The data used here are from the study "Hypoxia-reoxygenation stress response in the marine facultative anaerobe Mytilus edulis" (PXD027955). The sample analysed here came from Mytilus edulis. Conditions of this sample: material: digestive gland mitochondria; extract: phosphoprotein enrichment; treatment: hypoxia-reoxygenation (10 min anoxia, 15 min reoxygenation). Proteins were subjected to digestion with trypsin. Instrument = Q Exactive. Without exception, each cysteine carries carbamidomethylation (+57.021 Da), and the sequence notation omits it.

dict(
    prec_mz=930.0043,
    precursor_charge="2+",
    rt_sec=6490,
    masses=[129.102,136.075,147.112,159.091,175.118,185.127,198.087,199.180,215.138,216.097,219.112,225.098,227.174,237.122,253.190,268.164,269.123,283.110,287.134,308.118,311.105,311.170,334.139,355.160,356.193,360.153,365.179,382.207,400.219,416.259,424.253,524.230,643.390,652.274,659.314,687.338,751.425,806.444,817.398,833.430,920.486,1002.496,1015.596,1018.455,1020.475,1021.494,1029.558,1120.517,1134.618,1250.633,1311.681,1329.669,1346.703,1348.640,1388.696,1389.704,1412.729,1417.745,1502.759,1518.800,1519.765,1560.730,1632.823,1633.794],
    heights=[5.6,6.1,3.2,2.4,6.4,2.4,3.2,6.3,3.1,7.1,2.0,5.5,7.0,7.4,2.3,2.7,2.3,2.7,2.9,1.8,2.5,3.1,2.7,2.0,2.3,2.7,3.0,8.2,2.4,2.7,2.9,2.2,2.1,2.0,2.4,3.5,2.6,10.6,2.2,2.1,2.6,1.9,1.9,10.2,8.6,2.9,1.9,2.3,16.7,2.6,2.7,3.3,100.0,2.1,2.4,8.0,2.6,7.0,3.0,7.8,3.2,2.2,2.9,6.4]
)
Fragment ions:
175.118 → y1 +R
416.259 → y3 +IQ
643.390 → y5 +NL
806.444 → y6 +Y
1134.618 → y9 +TNI
1346.703 → y11 +PD
1417.745 → y12 +A
1518.800 → y13 +T
1632.823 → y14 +N
227.174 → b2 +IL
1329.669 → y11-NH3
424.253 → b4-H2O
199.180 → a2
198.087 → internal-NT-H2O
216.097 → internal-NT
269.123 → internal-NTA-H2O
287.134 → internal-NTA
400.219 → internal-LNTA
136.075 → Y immonium
Matches:
  ILNTAPDTNIYNLIQR 99%
PTMs: none; Chemical formula: C82H135N23O26; Calculated mass: 1857.9949 Da; Residues the ladder does not order: P6-D7, T8-I10, N12-L13, I14-Q15